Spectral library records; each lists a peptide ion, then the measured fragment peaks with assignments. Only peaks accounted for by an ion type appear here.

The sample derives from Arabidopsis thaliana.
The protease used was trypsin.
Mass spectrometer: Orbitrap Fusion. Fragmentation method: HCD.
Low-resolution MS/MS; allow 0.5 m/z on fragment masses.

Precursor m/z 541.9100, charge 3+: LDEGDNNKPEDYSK
738.32 : 100 "y6"
756.26 : 56 "y13^2"
698.55 : 56 "y12^2"
229.13 : 44 "b2"
689.48 : 29 "y12-H2O^2"
397.34 : 28 "y3"
201.09 : 27 "a2"
234.16 : 24 "y2"
512.28 : 20 "y4"
633.71 : 18 "y11^2"
720.35 : 12 "y6-H2O"
217.12 : 12 "y2-NH3"
866.39 : 10 "y7"
641.24 : 10 "y5"
495.25 : 9 "y4-NH3"
980.53 : 7 "y8"
530.20 : 6 "b5"
216.11 : 5 "y2-H2O"
Match probability: 99%

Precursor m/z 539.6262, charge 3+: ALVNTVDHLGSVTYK
717.13 : 100 "y13^2"
667.32 : 93 "y12^2"
767.48 : 40 "y7"
1019.46 : 38 "y9"
654.39 : 37 "y6 or b13^2"
610.22 : 29 "y11^2"
310.13 : 29 "y2"
1020.32 : 29 "y9 13C"
510.30 : 25 "y4"
904.43 : 23 "y8"
411.30 : 21 "y3"
559.82 : 16 "y10^2"
1118.48 : 12 "y10"
768.43 : 11 "y7 13C"
707.81 : 8 "y13-H2O^2"
1219.58 : 8 "y11"
Match probability: 99%

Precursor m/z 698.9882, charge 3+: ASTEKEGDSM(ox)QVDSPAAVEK
816.44 : 100 "y8"
817.46 : 50 "y8 13C"
701.39 : 31 "y7"
915.49 : 30 "y9"
614.41 : 23 "y6"
916.58 : 17 "y9 13C"
276.16 : 16 "y2"
702.51 : 14 "y7 13C"
1180.47 : 12 "b11"
615.33 : 12 "y6 13C"
591.04 : 12 "b11^2"
905.45 : 11 "b9"
1052.48 : 11 "b10"
1043.50 : 9 "y10"
1053.32 : 9 "b10 13C"
1026.57 : 9 "y10-NH3"
258.14 : 9 "y2-H2O"
375.27 : 7 "y3"
887.37 : 7 "b9-H2O"
646.37 : 6 "b6"
640.32 : 6 "b12^2"
513.34 : 5 "y10-H2O^2"
Match probability: 99%

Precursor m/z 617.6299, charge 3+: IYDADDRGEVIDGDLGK
788.13 : 100 "y15^2"
869.68 : 55 "y16^2"
249.12 : 35 "a2"
317.30 : 24 "y3"
204.09 : 22 "y2"
637.48 : 21 "y12^2"
604.41 : 14 "y6"
489.25 : 12 "y5"
277.15 : 10 "b2"
717.44 : 9 "y7"
730.40 : 8 "y14^2"
832.40 : 5 "b7-NH3"
392.08 : 5 "b3"
605.21 : 4 "y6 13C"
718.35 : 4 "y7 13C"
Match probability: 99%

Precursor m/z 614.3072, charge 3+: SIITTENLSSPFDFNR
882.45 : 100 "y7"
795.39 : 99 "y6"
436.23 : 59 "y3"
969.41 : 56 "y8"
551.21 : 53 "y4"
698.34 : 51 "y5"
415.34 : 39 "b4"
1196.52 : 34 "y10"
627.30 : 31 "b6-H2O"
645.44 : 27 "b6"
Match probability: 99%